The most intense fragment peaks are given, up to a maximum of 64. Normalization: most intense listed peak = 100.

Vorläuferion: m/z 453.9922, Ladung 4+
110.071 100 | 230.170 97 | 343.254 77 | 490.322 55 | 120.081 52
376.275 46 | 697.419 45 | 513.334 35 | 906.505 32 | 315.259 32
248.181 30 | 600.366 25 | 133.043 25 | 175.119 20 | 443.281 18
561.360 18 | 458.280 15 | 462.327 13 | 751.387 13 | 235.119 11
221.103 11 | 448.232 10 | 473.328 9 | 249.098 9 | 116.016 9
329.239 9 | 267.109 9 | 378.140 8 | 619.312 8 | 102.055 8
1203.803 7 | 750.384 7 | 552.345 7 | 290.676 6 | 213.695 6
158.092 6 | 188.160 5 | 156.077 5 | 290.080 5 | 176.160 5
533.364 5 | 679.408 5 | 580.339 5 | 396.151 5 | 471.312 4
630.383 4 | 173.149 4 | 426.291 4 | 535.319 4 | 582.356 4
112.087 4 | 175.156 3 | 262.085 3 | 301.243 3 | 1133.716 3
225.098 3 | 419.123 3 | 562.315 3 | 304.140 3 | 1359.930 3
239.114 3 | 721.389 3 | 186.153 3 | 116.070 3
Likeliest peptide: [TMT6plex]-LFAC[Carbamidomethyl]EEHPSHK[TMT6plex]
Assignment confidence: firm
PTMs: a TMT 6/10/11-plex tag on the N-terminus, carbamidomethylation on C4 and a TMT 6/10/11-plex tag on K11; Explained intensity: 71%; Backbone bonds with an ion: 8 of 10; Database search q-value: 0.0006; Protein's organism: Homo sapiens; Neutral mass: 1811.940 Da; Order not fixed by the main ion series: E5-H7
Peaks accounted for:
102.055  imm. E
110.071  imm. H
120.081  imm. F
133.043  imm. C(cam)
225.098  internal SH
230.170  cleaved tag
235.119  internal HP
239.114  internal EH-CO
249.098  internal EH-H2O
262.085  internal C[Carbamidomethyl]E-CO
267.109  internal EH
290.080  internal C[Carbamidomethyl]E
315.259  a1
343.254  b1
376.275  y1
378.140  internal EEH-H2O
396.151  internal EEH
419.123  internal C[Carbamidomethyl]EE
462.327  a2
490.322  b2
513.334  y2
533.364  a3
561.360  b3
582.356  y3-H2O
600.366  y3
679.408  y4-H2O
697.419  y4
721.389  b4

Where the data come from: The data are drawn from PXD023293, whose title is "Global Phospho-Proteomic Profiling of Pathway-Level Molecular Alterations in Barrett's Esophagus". Sample source (organism): Homo sapiens. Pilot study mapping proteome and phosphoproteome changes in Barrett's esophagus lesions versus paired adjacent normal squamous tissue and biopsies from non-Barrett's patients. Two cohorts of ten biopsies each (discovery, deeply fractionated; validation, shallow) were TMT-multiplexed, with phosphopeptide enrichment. Experimental condition: material: esophageal biopsy; multiplexed: Barrett's esophagus, paired adjacent normal and non-Barrett's control biopsies. Digestion was done with trypsin. Acquisition instrument: Q Exactive HF-X. The peak lists were processed by MaxQuant, which moves fragments of known charge to their 1+ m/z.